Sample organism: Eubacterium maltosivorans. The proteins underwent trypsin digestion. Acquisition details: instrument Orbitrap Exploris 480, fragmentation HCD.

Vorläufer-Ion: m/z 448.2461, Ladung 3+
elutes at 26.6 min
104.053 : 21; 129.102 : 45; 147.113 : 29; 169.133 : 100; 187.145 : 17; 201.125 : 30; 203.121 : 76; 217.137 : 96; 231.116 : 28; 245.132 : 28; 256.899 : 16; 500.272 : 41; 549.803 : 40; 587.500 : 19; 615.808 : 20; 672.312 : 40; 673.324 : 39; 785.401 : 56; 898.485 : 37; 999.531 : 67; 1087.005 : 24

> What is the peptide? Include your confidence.
IMVTLLHEMQK (confidence 99%)

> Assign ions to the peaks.
  104.053 immonium M
  129.102 y1-H2O
  147.113 y1
  201.125 VT internal
  203.121 MV-CO internal
  217.137 a2
  231.116 MV internal
  245.132 b2
  500.272 y8^2
  549.803 y9^2
  672.312 y5
  785.401 y6
  898.485 y7
  999.531 y8